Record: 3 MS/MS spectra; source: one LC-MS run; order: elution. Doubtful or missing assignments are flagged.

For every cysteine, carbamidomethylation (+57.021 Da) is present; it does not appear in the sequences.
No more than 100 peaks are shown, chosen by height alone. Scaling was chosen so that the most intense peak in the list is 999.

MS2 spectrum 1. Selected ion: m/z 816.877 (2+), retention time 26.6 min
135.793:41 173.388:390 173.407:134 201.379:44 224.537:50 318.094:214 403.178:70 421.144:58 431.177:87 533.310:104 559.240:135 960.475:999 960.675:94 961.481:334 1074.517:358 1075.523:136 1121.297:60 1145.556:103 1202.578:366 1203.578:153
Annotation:
  533.310 y(5)
  960.475 y(9)
  1074.517 y(10) +N
  1145.556 y(11) +A
  1202.578 y(12) +G
  318.094 b(3) +N[Deamidated]SD
  431.177 b(4) +L
  559.240 b(6) +GA
  961.481 y(9) iso1
  1075.523 y(10) iso1
  1203.578 y(12) iso1
Top candidate: N[Deamidated]SDLGANPTNDGSTIR
P(correct): 85%
Competing matches: -

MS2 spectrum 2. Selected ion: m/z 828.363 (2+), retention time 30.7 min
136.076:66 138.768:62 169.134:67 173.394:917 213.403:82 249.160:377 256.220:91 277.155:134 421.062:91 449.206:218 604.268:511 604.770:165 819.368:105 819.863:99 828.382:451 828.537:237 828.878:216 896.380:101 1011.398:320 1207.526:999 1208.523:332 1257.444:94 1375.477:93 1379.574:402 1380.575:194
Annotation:
  896.380 y(7)
  1011.398 y(8) +D
  1207.526 y(10) +PV
  604.268 y(10)++
  1379.574 y(12) +GD
  277.155 b(2) +YL
  449.206 b(4) +GD
  249.160 a(2)
  819.368 precursor-H2O++
  136.076 Y immonium
  604.770 y(10)++ iso1
  819.863 precursor-H2O++ iso1
  1208.523 y(10) iso1
  1380.575 y(12) iso1
Top candidate: YLGDPVDNQ[Deamidated]EGYER
P(correct): 45%
Competing matches: YLGDPVDN[Deamidated]QEGYER, 40%
The peaks do not settle the modification site.

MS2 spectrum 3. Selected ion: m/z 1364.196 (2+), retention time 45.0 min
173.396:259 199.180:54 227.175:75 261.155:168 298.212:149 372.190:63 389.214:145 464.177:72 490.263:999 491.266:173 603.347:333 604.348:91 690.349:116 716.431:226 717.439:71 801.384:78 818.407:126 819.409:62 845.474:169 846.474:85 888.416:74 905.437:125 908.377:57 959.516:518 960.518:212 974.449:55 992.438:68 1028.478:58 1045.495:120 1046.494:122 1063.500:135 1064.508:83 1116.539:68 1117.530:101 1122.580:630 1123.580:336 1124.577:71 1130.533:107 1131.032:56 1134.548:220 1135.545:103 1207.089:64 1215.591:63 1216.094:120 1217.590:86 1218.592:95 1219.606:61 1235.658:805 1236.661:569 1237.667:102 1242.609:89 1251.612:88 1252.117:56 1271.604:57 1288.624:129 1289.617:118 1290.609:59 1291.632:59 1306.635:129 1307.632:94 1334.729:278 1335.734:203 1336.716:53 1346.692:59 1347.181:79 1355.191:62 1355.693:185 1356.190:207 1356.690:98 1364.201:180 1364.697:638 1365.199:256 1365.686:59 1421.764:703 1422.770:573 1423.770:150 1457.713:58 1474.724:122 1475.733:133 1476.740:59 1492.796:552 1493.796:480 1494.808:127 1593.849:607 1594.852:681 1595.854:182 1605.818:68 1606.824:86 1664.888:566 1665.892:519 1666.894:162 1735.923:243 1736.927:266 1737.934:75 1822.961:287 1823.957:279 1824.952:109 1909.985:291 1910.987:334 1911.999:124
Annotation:
  261.155 y(2) +NK
  389.214 y(3) +Q
  490.263 y(4) +T
  603.347 y(5) +I
  716.431 y(6) +L
  845.474 y(7) +Q[Deamidated]
  959.516 y(8) +N
  1122.580 y(9) +Y
  1235.658 y(10) +L
  1334.729 y(11) +V
  1421.764 y(12) +S
  1492.796 y(13) +A
  1593.849 y(14) +T
  1664.888 y(15) +A
  1735.923 y(16) +A
  1822.961 y(17) +S
  1909.985 y(18) +S
  1215.591 y(22)++
  227.175 b(2) +LI
  298.212 b(3) +A
  690.349 b(6) +YND
  818.407 b(7) +Q
  905.437 b(8) +S
  1063.500 b(10) +SA
  1134.548 b(11) +A
  1306.635 b(13) +TA
  1605.818 b(16) +SVL
  372.190 y(3)-NH3
  1207.089 y(22)-NH3++
  1242.609 y(23)-NH3++
  801.384 b(7)-NH3
  888.416 b(8)-NH3
  974.449 b(9)-H2O
  1045.495 b(10)-H2O
  1046.494 b(10)-NH3
  1116.539 b(11)-H2O
  1117.530 b(11)-NH3
  1217.590 b(12)-H2O
  1288.624 b(13)-H2O
  1474.724 b(15)-H2O
  199.180 a(2)
  1355.191 precursor-H2O++
  1355.693 precursor-NH3++
  1364.201 precursor++
  464.177 int. AYND
  491.266 y(4) iso1
  604.348 y(5) iso1
  717.439 y(6) iso1
  819.409 b(7) iso1
  846.474 y(7) iso1
  960.518 y(8) iso1
  1064.508 b(10) iso1
  1123.580 y(9) iso1
  1124.577 y(9) iso2
  1135.545 b(11) iso1
  1216.094 y(22)++ iso1
  1218.592 b(12)-H2O iso1
  1219.606 b(12)-H2O iso2
  1236.661 y(10) iso1
  1237.667 y(10) iso2
  1289.617 b(13)-H2O iso1
  1307.632 b(13) iso1
  1335.734 y(11) iso1
  1356.190 precursor-NH3++ iso1
  1356.690 precursor-NH3++ iso2
  1422.770 y(12) iso1
  1423.770 y(12) iso2
  1475.733 b(15)-H2O iso1
  1476.740 b(15)-H2O iso2
  1493.796 y(13) iso1
  1494.808 y(13) iso2
  1594.852 y(14) iso1
  1595.854 y(14) iso2
  1606.824 b(16) iso1
  1665.892 y(15) iso1
  1666.894 y(15) iso2
  1736.927 y(16) iso1
  1737.934 y(16) iso2
  1823.957 y(17) iso1
  1824.952 y(17) iso2
  1910.987 y(18) iso1
  1911.999 y(18) iso2
Top candidate: LIAYNDQSSAATASVLYNQ[Deamidated]LITQNK
P(correct): 99%
Competing matches: -

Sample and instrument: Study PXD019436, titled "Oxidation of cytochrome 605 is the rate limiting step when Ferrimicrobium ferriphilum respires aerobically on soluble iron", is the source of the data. Taxonomy: Ferrimicrobium acidiphilum DSM 19497. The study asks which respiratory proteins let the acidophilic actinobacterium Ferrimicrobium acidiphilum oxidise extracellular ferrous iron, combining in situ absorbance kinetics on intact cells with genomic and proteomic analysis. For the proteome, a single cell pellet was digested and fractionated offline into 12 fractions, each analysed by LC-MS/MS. Recorded for this sample: run type: fraction series; strain: DSM 19497; material: cells; fraction: basic reverse phase fraction 02. Peptides were produced with trypsin as the protease. Which instrument and fragmentation? Orbitrap Fusion and HCD.